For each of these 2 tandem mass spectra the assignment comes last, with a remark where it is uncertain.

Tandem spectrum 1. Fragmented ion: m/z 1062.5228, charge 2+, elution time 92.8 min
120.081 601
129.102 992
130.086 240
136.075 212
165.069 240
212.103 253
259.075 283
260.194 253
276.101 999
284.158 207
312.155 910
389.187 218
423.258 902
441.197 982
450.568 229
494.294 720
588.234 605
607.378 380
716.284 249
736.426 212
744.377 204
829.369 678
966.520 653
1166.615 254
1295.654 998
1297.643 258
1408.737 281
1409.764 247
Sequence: (fo)-ADLEMQIESLTEELAYLK
Est. probability: 60%
Other contenders: anything else, 40%
Interpreted peaks:
- y2, 260.194
- y3, 423.258
- y4, 494.294
- y5, 607.378
- y6, 736.426
- y8, 966.520
- y10, 1166.615
- y11, 1295.654
- y12, 1408.737
- b5, 588.234
- b6, 716.284
- b7, 829.369
- y1-H2O, 129.102
- y1-NH3, 130.086
- Imm-Y, 136.075

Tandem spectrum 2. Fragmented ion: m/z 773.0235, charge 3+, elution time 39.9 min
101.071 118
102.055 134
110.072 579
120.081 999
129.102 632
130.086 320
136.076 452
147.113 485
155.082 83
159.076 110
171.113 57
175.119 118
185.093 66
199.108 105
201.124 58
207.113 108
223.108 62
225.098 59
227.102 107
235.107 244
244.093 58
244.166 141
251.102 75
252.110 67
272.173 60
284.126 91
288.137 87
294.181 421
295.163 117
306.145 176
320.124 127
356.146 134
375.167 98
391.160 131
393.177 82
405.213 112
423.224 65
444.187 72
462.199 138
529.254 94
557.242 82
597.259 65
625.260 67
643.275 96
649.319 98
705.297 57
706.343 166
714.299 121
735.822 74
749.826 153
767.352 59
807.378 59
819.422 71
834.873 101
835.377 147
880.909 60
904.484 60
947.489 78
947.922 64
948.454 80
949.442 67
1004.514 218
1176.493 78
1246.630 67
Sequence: ASFNHFDK(glut)DHGGALGPEEFK
Est. probability: 85%
Other contenders: anything else, 15%
Interpreted peaks:
- y1, 147.113
- y2, 294.181
- y3, 423.224
- y5, 649.319
- y6, 706.343
- y7, 819.422
- y9, 947.489
- y10, 1004.514
- y14++, 807.378
- y15++, 880.909
- y16++, 949.442
- b2, 159.076
- b3, 306.145
- b5, 557.242
- b9, 1176.493
- b12++, 714.299
- b13++, 749.826
- b15++, 834.873
- b17++, 947.922
- y1-H2O, 129.102
- y1-NH3, 130.086
- y3-H2O, 405.213
- b3-H2O, 288.137
- b12-H2O++, 705.297
- a5, 529.254
- precursor-NH3+++, 767.352
- int. GP, 155.082
- int. LG, 171.113
- int. PE-CO, 199.108
- int. SF-CO, 207.113
- int. PE, 227.102
- int. SF, 235.107
- int. NH, 252.110
- int. GPE, 284.126
- int. PEE, 356.146
- Imm-E, 102.055
- Imm-H, 110.072
- Imm-F, 120.081
- b15++ iso1, 835.377

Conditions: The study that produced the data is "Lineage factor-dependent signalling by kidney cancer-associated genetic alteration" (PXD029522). The sample was prepared from Homo sapiens. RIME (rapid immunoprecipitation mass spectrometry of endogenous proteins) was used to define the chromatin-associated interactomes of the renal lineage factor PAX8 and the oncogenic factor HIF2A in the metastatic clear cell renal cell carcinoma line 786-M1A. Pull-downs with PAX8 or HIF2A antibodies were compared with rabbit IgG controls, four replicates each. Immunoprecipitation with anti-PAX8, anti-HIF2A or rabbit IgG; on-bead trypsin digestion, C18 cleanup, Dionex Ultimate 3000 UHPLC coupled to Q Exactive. The sample: material: cells; health: clear cell renal cell carcinoma; treatment: anti-PAX8 pull-down. Enzyme used for proteolysis: trypsin. Instrument and fragmentation method: Q Exactive, HCD.